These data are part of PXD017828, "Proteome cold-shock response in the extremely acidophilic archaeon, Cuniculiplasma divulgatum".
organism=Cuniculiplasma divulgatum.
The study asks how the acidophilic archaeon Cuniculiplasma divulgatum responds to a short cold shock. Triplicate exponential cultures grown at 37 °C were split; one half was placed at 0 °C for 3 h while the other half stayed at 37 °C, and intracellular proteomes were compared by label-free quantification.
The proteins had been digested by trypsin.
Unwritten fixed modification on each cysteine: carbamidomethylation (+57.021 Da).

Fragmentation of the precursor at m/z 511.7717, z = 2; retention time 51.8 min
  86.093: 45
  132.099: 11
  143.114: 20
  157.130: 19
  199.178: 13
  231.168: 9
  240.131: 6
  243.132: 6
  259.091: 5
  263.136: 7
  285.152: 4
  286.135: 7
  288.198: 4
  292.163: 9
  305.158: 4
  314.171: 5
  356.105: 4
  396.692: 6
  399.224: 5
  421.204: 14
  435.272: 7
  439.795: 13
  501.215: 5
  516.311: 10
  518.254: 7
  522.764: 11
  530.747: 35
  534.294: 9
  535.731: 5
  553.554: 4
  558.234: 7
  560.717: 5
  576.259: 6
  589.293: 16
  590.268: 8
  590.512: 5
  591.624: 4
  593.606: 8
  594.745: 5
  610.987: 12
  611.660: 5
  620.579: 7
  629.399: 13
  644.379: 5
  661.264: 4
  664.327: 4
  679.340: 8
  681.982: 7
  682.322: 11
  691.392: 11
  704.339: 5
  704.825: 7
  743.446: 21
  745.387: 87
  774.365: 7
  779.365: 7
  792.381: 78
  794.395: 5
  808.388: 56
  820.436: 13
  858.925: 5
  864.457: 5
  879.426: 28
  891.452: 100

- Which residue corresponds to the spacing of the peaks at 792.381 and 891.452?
  Here the gap is 99.071, a match for valine (V) with its residue mass of 99.068.

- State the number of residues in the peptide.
  Number of residues: 8.

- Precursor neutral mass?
  1021.529 Da, calculated as (m/z − 1.00728) × 2.

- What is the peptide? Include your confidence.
  YKEIEEVI, 0.95

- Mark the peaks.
  86.093 immonium L/I, 231.168 y2, 292.163 b2, 396.692 b6^2, 421.204 b3, 501.215 EIEE internal, 534.294 b4, 774.365 b6-H2O, 792.381 b6, 891.452 b7

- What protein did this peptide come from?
  Prefoldin subunit beta (pfdB, A0A1N5UQ58), residues 102 to 109.

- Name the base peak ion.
  The peak at m/z 891.452 is b7: the first 7 residues (YKEIEEV), charge 1+.